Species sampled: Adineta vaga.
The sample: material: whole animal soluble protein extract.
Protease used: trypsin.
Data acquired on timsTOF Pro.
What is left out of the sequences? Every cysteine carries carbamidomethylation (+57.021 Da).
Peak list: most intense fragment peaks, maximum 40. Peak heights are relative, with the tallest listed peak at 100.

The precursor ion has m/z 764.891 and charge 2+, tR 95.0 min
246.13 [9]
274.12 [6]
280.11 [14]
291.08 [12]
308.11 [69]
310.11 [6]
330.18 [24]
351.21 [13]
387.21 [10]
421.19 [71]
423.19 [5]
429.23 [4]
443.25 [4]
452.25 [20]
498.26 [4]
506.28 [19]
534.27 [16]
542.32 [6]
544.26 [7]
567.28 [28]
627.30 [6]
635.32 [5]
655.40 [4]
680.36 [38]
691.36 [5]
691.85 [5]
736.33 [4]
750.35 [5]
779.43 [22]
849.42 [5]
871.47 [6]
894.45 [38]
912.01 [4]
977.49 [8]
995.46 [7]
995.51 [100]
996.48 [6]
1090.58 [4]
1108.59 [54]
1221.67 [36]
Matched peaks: internal-CL-CO (246.13) | internal-CL (274.12) | a2+ (280.11) | b2+ (308.11) | y3+ (351.21) | internal-CLI (387.21) | b3+ (421.19) | internal-ITDV (429.23) | internal-LITD (443.25) | y4+ (452.25) | y9++ (498.26) | a4+ (506.28) | b4+ (534.27) | y5+ (567.28) | b5+ (635.32) | y6+ (680.36) | y12++ (691.36) | y12++ isotope (691.85) | b6+ (750.35) | y7+ (779.43) | b7+ (849.42) | y8+ (894.45) | y9-H2O+ (977.49) | y9+ (995.51) | y10-H2O+ (1090.58) | y10+ (1108.59) | y11+ (1221.67)
Possible identities:
1. FCLITDVLDTFGK, probability 0.50
2. FCLITDVIDTFGK, probability 0.50
The sequence fits with Ile and with Leu.